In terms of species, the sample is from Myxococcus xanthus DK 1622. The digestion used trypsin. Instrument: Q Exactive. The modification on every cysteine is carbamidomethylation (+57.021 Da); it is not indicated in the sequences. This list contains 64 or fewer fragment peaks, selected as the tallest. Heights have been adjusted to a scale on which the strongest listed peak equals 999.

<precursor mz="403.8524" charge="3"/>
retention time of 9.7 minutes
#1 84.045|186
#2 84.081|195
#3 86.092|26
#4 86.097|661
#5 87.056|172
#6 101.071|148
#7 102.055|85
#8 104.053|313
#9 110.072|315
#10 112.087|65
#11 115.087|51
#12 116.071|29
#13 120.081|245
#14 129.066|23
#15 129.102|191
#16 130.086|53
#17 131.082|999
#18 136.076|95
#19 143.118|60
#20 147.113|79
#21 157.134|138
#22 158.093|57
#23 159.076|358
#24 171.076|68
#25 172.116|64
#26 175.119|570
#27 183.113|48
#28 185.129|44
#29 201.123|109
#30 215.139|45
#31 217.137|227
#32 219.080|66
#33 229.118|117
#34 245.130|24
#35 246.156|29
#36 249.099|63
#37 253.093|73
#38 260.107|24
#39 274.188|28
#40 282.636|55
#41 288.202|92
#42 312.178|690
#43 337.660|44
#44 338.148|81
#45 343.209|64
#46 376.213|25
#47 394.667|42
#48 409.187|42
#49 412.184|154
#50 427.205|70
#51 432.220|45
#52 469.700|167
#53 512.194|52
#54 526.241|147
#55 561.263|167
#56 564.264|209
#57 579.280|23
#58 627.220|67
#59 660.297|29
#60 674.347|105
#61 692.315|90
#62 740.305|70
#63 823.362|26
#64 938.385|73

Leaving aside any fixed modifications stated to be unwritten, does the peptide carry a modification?
No, none to report.

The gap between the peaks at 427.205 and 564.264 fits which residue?
The two peaks differ by 137.059; this matches histidine (H), residue mass 137.059.

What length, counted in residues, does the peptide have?
The peptide is 10 residues long.

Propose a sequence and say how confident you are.
SALDMQHDHR (confidence 99%)

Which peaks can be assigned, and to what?
84.045 → immonium Q-NH3
86.097 → immonium L/I
101.071 → immonium Q
104.053 → immonium M
110.072 → immonium H
112.087 → immonium R-NH3
131.082 → a2
157.134 → internal AL-CO
158.093 → y1-NH3
159.076 → b2
175.119 → y1
185.129 → internal AL
201.123 → internal LD-CO
229.118 → internal LD
253.093 → internal HD
260.107 → internal MQ
282.636 → y4(2+)
312.178 → y2
337.660 → y5-H2O(2+)
338.148 → y5-NH3(2+)
412.184 → y6(2+)
427.205 → y3
469.700 → y7(2+)
512.194 → internal DMQH
526.241 → y8(2+)
564.264 → y4
823.362 → y6
938.385 → y7